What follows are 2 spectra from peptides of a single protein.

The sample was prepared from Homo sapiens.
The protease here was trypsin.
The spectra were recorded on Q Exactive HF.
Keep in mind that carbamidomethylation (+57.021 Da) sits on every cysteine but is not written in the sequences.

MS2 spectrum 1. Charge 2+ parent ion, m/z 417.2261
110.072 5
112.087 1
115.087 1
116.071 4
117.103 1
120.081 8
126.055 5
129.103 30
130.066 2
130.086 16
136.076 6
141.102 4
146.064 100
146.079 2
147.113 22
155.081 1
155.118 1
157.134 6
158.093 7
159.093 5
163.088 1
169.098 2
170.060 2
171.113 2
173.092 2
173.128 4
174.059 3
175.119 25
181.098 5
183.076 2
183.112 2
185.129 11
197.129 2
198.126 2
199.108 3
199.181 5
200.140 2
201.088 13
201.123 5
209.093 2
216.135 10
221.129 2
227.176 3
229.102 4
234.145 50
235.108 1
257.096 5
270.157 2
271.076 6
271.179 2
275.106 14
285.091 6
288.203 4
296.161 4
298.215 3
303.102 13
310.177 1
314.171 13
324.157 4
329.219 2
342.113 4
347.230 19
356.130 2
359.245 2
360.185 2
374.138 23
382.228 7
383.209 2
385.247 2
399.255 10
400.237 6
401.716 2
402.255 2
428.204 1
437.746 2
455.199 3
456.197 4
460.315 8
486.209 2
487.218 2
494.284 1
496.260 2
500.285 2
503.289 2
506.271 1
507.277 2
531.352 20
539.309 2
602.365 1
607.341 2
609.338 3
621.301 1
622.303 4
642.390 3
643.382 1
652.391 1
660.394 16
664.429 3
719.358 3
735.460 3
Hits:
- [+26.0157]-M[+15.9949]EALISK: 90%
Fragment assignments: y1 = 147.11, y2 = 234.15, y3 = 347.23, y4 = 460.32, y5 = 531.35, y6 = 660.39, b1 = 174.06, b2 = 303.10, b3 = 374.14, b4 = 487.22, y1-H2O = 129.10, y1-NH3 = 130.09, y2-H2O = 216.14, y3-H2O = 329.22, y6-H2O = 642.39, b2-H2O = 285.09, b3-H2O = 356.13, a1 = 146.06, a2 = 275.11, internal AL-CO = 157.13, internal EA-CO = 173.09, internal IS-CO = 173.13, internal EA-H2O = 183.08, internal IS-H2O = 183.11, internal AL = 185.13, internal LI-CO = 199.18, internal EA = 201.09, internal IS = 201.12, internal LI = 227.18, internal EAL-H2O = 296.16, internal ALI = 298.22, internal EAL = 314.17, internal ALIS = 385.25

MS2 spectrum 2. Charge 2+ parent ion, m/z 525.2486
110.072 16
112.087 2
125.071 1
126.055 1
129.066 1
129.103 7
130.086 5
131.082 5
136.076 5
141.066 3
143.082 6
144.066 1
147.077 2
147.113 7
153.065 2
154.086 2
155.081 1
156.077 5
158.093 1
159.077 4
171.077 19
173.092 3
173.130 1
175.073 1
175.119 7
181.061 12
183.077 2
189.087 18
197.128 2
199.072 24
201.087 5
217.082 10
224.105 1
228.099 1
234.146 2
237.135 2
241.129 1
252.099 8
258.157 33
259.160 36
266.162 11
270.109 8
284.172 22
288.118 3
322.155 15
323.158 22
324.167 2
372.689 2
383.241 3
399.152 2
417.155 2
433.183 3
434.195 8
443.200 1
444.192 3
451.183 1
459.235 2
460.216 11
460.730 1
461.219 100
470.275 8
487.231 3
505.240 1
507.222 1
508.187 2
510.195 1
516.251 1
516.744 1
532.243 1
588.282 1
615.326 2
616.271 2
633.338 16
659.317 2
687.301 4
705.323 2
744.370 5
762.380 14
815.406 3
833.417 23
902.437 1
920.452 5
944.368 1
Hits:
- [+42.0106]-SSAEYSVHK: 85%
- other: 15%
Fragment assignments: y1 = 147.11, y2 = 284.17, y3 = 383.24, y4 = 470.28, y5 = 633.34, y6 = 762.38, y7 = 833.42, y8 = 920.45, y8++ = 460.73, b2 = 217.08, b3 = 288.12, y1-H2O = 129.10, y1-NH3 = 130.09, y2-H2O = 266.16, y5-H2O = 615.33, y6-H2O = 744.37, y6-H2O++ = 372.69, y7-H2O = 815.41, y8-H2O = 902.44, b2-H2O = 199.07, b3-H2O = 270.11, b4-H2O = 399.15, a2 = 189.09, internal SVH = 324.17, internal SAEY = 451.18, internal YSVH = 487.23, immonium H = 110.07, immonium Y = 136.08

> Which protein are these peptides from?
Laminin subunit gamma-2 (LAMC2, Q13753).

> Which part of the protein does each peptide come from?
SSAEYSVHK (198-206), MEALISK (630-636).

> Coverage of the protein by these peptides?
Of the 1193 residues in the protein, the peptides cover 16, or 1%.